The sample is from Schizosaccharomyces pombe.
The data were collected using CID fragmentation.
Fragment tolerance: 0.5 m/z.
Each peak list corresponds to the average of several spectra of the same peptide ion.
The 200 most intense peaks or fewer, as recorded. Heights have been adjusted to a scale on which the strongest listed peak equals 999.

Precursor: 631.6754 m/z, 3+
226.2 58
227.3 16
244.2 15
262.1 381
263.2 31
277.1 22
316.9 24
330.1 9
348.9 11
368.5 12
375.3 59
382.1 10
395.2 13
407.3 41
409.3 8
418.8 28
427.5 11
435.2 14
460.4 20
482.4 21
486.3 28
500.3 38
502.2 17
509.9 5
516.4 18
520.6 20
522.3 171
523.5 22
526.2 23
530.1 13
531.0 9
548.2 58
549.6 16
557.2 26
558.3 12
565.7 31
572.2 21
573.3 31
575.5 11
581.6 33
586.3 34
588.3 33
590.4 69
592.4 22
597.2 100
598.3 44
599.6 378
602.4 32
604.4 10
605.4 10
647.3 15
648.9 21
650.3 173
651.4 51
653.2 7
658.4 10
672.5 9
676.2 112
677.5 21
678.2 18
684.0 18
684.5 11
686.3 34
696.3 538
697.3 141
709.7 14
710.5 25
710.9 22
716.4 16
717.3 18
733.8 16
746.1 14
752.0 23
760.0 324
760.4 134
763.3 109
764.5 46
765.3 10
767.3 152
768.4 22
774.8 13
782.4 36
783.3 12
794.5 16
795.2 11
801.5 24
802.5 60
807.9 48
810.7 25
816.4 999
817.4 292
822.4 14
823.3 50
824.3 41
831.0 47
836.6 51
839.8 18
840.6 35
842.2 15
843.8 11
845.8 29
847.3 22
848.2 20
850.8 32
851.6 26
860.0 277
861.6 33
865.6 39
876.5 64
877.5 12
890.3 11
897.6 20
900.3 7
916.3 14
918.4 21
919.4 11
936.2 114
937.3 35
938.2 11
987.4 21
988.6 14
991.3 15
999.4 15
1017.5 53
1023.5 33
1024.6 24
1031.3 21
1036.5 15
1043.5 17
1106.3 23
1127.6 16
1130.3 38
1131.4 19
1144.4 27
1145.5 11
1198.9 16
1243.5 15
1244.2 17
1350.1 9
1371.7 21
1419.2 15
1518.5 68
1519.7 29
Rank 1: VDDPVAVASYILQFLSR
Estimated probability: 0.99
Calculated monoisotopic mass: 1892.0044 Da | Cleavages seen: 12 of 16 | Organism: Schizosaccharomyces pombe | Stretches of unproven order: V1-D3, P4-V5, S9-Y10
Fragment assignments:
- y2, 262.1
- y4, 522.3
- y5, 650.3
- y6, 763.3
- y7, 876.5
- y10++, 599.6
- y11++, 648.9
- y14++, 782.4
- b5, 526.2
- b6, 597.2
- b7, 696.3
- b8, 767.3
- b10, 1017.5
- b11++, 565.7
- b13, 1371.7
- b13++, 686.3
- b14++, 760.0
- b15++, 816.4
- b16++, 860.0
- b6 13C, 598.3
- y5 13C, 651.4
- b7 13C, 697.3
- b8 13C, 768.4
- y7 13C, 877.5